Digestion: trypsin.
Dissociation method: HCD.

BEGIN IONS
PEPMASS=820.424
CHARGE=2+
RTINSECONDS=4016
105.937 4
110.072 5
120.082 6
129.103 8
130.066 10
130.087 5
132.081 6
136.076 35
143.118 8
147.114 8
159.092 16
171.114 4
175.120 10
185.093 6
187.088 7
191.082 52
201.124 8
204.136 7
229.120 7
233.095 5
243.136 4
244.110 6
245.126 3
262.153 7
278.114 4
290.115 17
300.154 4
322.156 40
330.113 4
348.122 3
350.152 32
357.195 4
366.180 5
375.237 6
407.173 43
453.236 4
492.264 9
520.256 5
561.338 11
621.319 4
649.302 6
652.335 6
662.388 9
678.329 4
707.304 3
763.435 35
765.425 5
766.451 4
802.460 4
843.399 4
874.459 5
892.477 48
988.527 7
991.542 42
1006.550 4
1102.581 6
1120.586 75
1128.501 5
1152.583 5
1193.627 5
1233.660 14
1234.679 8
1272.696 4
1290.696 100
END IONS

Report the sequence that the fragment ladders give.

Precursor record: m/z 820.424 | charge 2+ | neutral mass 1638.833 Da.

The y-ion series, read from the C-terminus, with a start of 19.018 (water plus a proton):
y1 175.120: +156.102 = R
y2 262.153: +87.033 = S
y3 375.237: +113.084 = L/I
y5 561.338: +186.101 = tentatively S + V, order unknown
y6 662.388: +101.050 = T
y7 763.435: +101.047 = T
y8 892.477: +129.042 = E
y9 991.542: +99.065 = V
y10 1120.586: +129.044 = E
y12 1290.696: +170.110 = tentatively A + V, or G + L/I, order unknown
Step from the final y ion to the whole peptide (MH+): 349.14 = tentatively W + Y, order unknown

Starting from a proton (1.007), the b series reads from the N-terminus:
b2 350.152: +349.145 = tentatively W + Y, order unknown
b3 407.173: +57.021 = G
b4 520.256: +113.083 = L/I
b5 649.302: +129.046 = E

These steps get as far as (349.145 Da)GLEVETT(186.101 Da)LSR, leaving the gaps open. Mass does not tell L from I, so L stands for either.

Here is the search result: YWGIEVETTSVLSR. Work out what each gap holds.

349.145 = YW (calculated 349.143)
186.101 = SV (calculated 186.100)
The peptide's calculated mass is 1638.825 Da.

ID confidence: very strong
Peaks accounted for: y12 1290.696, y10 1120.586, y8 892.477, b3 407.173, y9 991.542, a2 322.156, y7 763.435, immonium Y 136.076, b2 350.152, immonium W 159.092, y5 561.338, y1 175.120, a4 492.264, y6 662.388, internal GI-CO 143.118, internal LS 201.124, internal EV 229.120, y2 262.153, b5 649.302, y10-H2O 1102.581, y3 375.237, internal WG 244.110, b4 520.256, y8-H2O 874.459, internal GIE 300.154, y12-H2O 1272.696, internal GI 171.114, internal WGI 357.195, internal IE 243.136, y2-NH3 245.126